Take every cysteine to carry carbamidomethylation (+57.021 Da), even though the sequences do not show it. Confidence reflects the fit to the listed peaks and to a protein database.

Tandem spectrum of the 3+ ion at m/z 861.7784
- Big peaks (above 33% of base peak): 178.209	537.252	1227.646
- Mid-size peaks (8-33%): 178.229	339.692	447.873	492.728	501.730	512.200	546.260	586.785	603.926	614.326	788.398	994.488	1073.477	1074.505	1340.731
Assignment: MPSESAAQSLAVALPLQTK[+114.0429]ADANR
Probability correct: 0.60
Precursor neutral mass: 2582.313 Da
Ions assigned: 546.260 is y5 | 614.326 is y10^2+ | 788.398 is y6 | 1073.477 is b11 | 1227.646 is y10 | 1340.731 is y11

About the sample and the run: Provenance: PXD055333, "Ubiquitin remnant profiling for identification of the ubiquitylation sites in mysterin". In terms of species, the sample is from Homo sapiens. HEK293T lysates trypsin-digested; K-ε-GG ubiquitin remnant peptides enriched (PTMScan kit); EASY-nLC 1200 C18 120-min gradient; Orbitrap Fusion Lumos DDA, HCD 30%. Conditions of this sample: strain: HEK293T; material: cells; genotype: mysterin RING finger mutant (H4014N) overexpression; extract: K-ε-GG ubiquitin remnant peptide enrichment. Protease: trypsin. These are HCD spectra acquired on Orbitrap Fusion Lumos.